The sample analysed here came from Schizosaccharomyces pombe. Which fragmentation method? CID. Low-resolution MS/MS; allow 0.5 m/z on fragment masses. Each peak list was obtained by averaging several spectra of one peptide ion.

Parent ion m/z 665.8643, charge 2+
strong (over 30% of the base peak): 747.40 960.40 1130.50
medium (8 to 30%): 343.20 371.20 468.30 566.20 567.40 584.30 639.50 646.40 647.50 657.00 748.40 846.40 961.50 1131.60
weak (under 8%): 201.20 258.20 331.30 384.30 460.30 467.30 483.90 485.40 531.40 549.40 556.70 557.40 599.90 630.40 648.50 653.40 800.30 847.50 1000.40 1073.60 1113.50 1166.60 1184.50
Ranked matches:
  SLGINVTDAELAK (secure)
Modified residues: none
Chemical formula: C57H99N15O21
Intensity explained: 86%
Bond coverage: 10 of 12
Protein match: Myosin 1 light chain cam2 (cam2, O14008)
Species: Schizosaccharomyces pombe
Order not shown by the fragments: S1-L2, L11-A12
Interpreted peaks: 960.40 [y9] | 747.40 [y7] | 1130.50 [y11] | 846.40 [y8] | 657.00 [p-18^2] | 566.20 [y11^2 or b6-18] | 961.50 [y9 isotope] | 646.40 [y6] | 584.30 [b6] | 748.40 [y7 isotope] | 343.20 [a4] | 371.20 [b4] | 468.30 [b5-17] | 1131.60 [y11 isotope] | 258.20 [b3] | 531.40 [y5] | 1073.60 [y10] | 460.30 [y4] | 847.50 [y8 isotope] | 467.30 [b5-18] | 485.40 [b5] | 331.30 [y3] | 800.30 [b8] | 1184.50 [b12] | 1166.60 [b12-18] | 1000.40 [b10]